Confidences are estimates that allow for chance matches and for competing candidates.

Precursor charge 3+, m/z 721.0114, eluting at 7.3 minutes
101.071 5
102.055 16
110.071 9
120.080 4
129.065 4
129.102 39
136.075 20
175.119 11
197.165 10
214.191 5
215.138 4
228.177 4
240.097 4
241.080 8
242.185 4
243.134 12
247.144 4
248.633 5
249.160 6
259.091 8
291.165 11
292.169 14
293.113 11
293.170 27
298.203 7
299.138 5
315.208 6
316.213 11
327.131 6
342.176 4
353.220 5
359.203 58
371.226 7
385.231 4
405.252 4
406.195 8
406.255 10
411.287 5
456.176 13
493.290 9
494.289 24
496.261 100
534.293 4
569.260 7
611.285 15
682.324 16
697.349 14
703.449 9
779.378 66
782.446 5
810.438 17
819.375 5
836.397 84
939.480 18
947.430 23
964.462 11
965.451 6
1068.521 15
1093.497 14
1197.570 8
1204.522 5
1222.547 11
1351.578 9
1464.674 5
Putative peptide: KIEYYLEEEQGPADHPSR
Conf.: near certain
Precursor error: +0.0 ppm; Explained intensity: 75%; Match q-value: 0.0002; Neutral mass: 2160.012 Da; Order not shown by the fragments: K1-I2, P16-S17
Labelled peaks:
101.071 immonium Q
102.055 immonium E
110.071 immonium H
136.075 immonium Y
175.119 y1
214.191 a2
215.138 IE-CO internal
241.080 EE-H2O internal
242.185 b2
243.134 IE internal
248.633 y4(2+)
259.091 EE internal
293.113 EY internal
299.138 YY-CO internal
327.131 YY internal
342.176 y3-NH3
353.220 b3-H2O
359.203 y3
371.226 b3
406.195 IEY internal
456.176 EYY internal
496.261 y4
534.293 b4
569.260 IEYY internal
611.285 y5
682.324 y6
697.349 b5
779.378 y7
782.446 a6
810.438 b6
819.375 y8-NH3
836.397 y8
939.480 b7
947.430 y9-NH3
964.462 y9
1068.521 b8
1093.497 y10
1197.570 b9
1204.522 y11-H2O
1222.547 y11
1351.578 y12
1464.674 y13

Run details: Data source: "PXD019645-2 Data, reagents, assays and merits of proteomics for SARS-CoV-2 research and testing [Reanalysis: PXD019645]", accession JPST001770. Enzymatic digestion was performed using trypsin. Data acquired on Orbitrap Fusion Lumos.